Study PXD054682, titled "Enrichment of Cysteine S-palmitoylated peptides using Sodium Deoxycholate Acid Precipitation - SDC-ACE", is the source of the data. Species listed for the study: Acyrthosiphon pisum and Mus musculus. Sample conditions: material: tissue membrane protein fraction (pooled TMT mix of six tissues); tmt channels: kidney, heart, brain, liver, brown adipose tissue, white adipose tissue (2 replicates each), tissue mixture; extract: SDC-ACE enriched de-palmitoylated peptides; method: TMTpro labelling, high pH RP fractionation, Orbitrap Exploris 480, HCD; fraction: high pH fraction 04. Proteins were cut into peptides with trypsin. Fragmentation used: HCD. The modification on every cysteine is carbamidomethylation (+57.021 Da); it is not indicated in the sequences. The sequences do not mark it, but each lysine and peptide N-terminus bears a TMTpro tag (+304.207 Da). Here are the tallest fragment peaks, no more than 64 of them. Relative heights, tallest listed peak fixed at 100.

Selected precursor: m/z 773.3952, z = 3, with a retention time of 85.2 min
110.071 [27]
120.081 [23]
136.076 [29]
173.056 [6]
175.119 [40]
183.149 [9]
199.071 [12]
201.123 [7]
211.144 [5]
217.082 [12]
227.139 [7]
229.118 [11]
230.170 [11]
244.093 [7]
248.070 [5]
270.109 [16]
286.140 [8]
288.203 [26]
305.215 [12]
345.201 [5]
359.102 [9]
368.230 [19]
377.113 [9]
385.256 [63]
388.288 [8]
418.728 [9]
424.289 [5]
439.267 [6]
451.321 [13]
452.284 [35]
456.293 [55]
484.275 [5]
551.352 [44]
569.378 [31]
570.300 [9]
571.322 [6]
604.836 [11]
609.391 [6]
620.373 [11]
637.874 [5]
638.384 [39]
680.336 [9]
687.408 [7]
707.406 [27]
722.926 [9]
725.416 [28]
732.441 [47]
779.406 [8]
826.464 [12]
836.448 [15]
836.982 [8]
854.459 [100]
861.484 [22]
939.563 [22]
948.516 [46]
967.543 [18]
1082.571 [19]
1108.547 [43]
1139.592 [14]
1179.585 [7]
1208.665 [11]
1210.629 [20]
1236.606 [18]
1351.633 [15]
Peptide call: FVSSELDGACSEYLAPLR
Confidence: 0.99
Formula: C96[13C]7H161N23[15N]2O33S | Mass error: +2.3 ppm | Matched intensity: 82% | Bonds covered: 17 of 17 | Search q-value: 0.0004 | Protein: Atrial natriuretic peptide receptor 2 (Npr2, Q6VVW5) | Taxon: Mus musculus | Stretches of unproven order: none
Peaks accounted for:
- 120.081: imm(F)
- 136.076: imm(Y)
- 173.056: int. DG
- 175.119: y1+
- 183.149: int. PL-CO
- 199.071: int. SE-H2O
- 201.123: int. LD-CO
- 211.144: int. PL
- 217.082: int. SE
- 229.118: int. LD
- 244.093: int. DGA
- 248.070: int. CS
- 286.140: int. LDG
- 288.203: y2+
- 305.215: cleaved tag
- 359.102: int. CSE-H2O
- 368.230: y3-NH3+
- 377.113: int. CSE
- 385.256: y3+
- 424.289: a1+
- 439.267: y4-NH3+
- 452.284: b1+
- 456.293: y4+
- 551.352: b2+
- 569.378: y5+
- 620.373: b3-H2O+
- 638.384: b3+
- 707.406: b4-H2O+
- 725.416: b4+
- 732.441: y6+
- 826.464: a5+
- 836.448: b5-H2O+
- 854.459: b5+
- 861.484: y7+
- 948.516: y8+
- 967.543: b6+
- 1082.571: b7+
- 1108.547: y9+
- 1139.592: b8+
- 1179.585: y10+
- 1210.629: b9+
- 1236.606: y11+
- 1351.633: y12+